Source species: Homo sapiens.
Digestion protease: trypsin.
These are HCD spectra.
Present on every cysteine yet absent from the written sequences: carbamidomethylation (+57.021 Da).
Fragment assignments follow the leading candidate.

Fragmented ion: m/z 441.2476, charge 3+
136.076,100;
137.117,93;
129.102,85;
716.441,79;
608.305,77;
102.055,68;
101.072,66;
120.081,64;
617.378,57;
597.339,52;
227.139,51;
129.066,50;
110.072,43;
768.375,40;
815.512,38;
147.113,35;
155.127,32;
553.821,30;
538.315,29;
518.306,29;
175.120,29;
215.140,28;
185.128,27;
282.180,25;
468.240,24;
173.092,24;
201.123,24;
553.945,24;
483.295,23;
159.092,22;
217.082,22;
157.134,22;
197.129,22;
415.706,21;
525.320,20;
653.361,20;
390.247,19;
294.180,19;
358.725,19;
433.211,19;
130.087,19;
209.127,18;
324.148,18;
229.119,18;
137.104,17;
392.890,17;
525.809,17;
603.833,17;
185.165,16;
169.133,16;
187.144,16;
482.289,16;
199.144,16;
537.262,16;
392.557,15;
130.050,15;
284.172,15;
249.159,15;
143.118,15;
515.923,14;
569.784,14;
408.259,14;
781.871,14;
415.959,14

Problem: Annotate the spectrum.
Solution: 175.120: y1, 390.247: y3, 518.306: y4, 617.378: y5, 716.441: y6, 358.725: y6++, 815.512: y7, 408.259: y7++, 553.821: y10++, 597.339: y11++, 129.066: b2, 101.072: a2, 120.081: F immonium

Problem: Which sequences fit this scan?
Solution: GASGSFVVVQKSR
Confidence: very strong, 99%

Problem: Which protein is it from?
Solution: Heterochromatin protein 1-binding protein 3 (HP1BP3, Q5SSJ5), residues 223 to 235.

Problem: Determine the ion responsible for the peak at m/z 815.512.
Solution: That peak, m/z 815.512, is y7: the last 7 residues (VVVQKSR), charge 1+.

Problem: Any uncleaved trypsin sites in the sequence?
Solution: Cleavage was missed after K11, for a total of 1.